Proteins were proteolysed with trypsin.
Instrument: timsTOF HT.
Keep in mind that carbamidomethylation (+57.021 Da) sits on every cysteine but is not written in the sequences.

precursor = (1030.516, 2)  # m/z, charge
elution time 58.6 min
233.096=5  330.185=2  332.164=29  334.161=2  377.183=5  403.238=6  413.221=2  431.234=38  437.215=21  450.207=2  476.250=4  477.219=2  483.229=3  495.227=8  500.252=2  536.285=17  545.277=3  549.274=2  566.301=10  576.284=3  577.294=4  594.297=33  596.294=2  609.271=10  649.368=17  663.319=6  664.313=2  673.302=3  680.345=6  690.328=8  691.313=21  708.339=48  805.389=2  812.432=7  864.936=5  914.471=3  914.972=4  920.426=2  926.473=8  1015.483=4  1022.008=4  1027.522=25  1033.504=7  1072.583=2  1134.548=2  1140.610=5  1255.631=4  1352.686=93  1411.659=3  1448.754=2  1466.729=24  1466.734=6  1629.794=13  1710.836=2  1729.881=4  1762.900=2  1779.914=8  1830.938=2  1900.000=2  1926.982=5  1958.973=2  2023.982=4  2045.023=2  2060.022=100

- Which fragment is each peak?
  2060.022: precursor
1352.686: y11
708.339: b6
431.234: b4
594.297: b5
332.164: b3
1027.522: y8
1466.729: y12
437.215: y3
691.313: b6-NH3
649.368: y5
536.285: y4
1629.794: y13
566.301: a5
1779.914: b15
926.473: y7
690.328: b6-H2O
812.432: y6
1033.504: b9
403.238: a4
680.345: a6
1140.610: y9
864.936: y14++
377.183: internal-VYN
233.096: b2
1926.982: b16
1255.631: y10
476.250: internal-VVYN
914.972: y15++ isotope
1022.008: precursor-NH3++
914.471: y15++
576.284: b5-H2O
1411.659: b12
413.221: b4-H2O
805.389: b7
1762.900: b15-NH3
1134.548: b10
330.185: internal-MVV
920.426: b8
1958.973: y16

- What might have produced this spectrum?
  - TMVVYNPDITNYIVRFD, 99%

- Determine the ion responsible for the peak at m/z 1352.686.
  m/z 1352.686 corresponds to y11, i.e. the last 11 residues (PDITNYIVRFD), charge 1+.